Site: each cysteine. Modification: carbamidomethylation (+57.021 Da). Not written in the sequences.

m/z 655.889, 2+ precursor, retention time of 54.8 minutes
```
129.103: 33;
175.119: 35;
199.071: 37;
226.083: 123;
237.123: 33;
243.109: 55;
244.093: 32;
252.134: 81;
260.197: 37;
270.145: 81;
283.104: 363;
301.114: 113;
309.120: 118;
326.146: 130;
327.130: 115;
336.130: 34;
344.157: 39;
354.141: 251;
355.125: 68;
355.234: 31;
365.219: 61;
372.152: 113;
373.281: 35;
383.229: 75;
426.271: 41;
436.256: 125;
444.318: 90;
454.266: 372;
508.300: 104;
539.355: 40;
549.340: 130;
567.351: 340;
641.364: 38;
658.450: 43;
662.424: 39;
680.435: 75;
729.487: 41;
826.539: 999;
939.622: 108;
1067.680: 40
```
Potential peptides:
#1 ENGAIPATIAIIK, 99%
Modifications: none
Calculated mass: 1309.7606 Da
Explained intensity: 75%
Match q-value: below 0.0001
From protein: Pseudouridine-5'-phosphate glycosidase (yeiN, A0A0B7GQT0)
Protein positions: 54-66
Measured neutral mass: 1309.763 Da
Annotated peaks: 260.197 [y2], 373.281 [y3], 444.318 [y4], 658.450 [y6], 729.487 [y7], 826.539 [y8], 939.622 [y9], 1067.680 [y11], 244.093 [b2], 301.114 [b3], 372.152 [b4], 129.103 [y1-H2O], 226.083 [b2-H2O], 283.104 [b3-H2O], 354.141 [b4-H2O], 355.125 [b4-NH3], 344.157 [a4], 243.109 [int(NGA)], 252.134 [int(PAT-H2O)], 270.145 [int(PAT)], 383.229 [int(IPAT)], 454.266 [int(PATIA)], 567.351 [int(PATIAI)]

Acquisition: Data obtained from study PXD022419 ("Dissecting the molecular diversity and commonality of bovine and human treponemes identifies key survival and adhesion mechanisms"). Sample conditions: organism: Treponema phagedenis; material: cell pellet. Digestion protease: trypsin. Instrument | Q Exactive.